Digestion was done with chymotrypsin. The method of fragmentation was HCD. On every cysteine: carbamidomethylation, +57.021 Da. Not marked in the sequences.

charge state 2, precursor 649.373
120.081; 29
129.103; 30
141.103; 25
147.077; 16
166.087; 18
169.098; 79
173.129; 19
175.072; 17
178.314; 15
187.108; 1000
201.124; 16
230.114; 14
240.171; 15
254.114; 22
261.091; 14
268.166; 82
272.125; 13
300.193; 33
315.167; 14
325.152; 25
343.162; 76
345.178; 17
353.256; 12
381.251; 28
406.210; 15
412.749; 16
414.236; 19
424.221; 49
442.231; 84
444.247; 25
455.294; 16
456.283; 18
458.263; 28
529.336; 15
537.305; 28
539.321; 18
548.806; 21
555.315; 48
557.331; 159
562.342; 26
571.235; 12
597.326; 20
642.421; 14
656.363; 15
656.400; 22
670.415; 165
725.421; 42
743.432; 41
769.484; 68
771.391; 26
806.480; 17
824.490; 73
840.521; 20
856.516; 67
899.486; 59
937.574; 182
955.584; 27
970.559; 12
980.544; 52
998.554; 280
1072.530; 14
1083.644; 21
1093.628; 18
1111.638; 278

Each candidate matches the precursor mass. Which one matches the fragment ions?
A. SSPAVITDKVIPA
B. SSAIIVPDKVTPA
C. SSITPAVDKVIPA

A, SSPAVITDKVIPA. b and y ions that find a matching peak: 16 for A, 4 for B and 9 for C.

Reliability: 0.99
Explained peaks: 147.077 -> a2, 169.098 -> y2-H2O, 175.072 -> b2, 187.108 -> y2, 254.114 -> b3-H2O, 268.166 -> PAV internal, 272.125 -> b3, 300.193 -> y3, 315.167 -> a4, 325.152 -> b4-H2O, 343.162 -> b4, 345.178 -> TDK internal, 381.251 -> y4-H2O, 414.236 -> a5, 424.221 -> b5-H2O, 442.231 -> b5, 444.247 -> TDKV internal, 456.283 -> DKVI internal, 458.263 -> ITDK internal, 537.305 -> b6-H2O, 555.315 -> b6, 562.342 -> y11++, 597.326 -> PAVITD internal, 656.363 -> b7, 725.421 -> y7-H2O, 743.432 -> y7, 771.391 -> b8, 856.516 -> y8, 899.486 -> b9, 937.574 -> y9-H2O, 955.584 -> y9, 970.559 -> a10, 980.544 -> b10-H2O, 998.554 -> b10, 1083.644 -> a11, 1093.628 -> b11-H2O, 1111.638 -> b11